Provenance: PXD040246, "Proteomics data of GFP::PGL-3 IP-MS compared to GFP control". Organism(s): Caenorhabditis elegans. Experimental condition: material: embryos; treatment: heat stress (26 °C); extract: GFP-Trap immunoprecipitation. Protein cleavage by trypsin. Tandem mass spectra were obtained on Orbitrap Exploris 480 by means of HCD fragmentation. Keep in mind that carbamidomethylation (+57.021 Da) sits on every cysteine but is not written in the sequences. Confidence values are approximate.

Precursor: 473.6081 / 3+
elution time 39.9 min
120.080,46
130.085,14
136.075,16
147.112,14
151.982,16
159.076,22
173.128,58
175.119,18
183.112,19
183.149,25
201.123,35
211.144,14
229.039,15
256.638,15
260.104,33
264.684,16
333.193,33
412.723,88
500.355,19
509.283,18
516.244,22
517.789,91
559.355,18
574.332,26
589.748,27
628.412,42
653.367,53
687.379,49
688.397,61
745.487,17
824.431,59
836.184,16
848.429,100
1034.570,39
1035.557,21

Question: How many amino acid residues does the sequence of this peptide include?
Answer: The peptide is 13 residues long.

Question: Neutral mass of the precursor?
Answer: 1417.802 Da. Working: subtract the proton mass 1.00728 from the m/z, then multiply by 3.

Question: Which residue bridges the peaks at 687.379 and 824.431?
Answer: The peaks are 137.052 apart, matching histidine (H) with residue mass 137.059.

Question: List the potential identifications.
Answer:
#1 ISALPIHGVELNR, 99%

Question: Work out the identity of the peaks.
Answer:
175.119,y1+
687.379,y6+
824.431,y7+
412.723,y7++
1034.570,y9+
517.789,y9++
574.332,y10++
653.367,y12++
201.123,b2+
509.283,b10++
183.112,b2-H2O+
173.128,a2+
159.076,internal SA
183.149,internal LP-CO
211.144,internal LP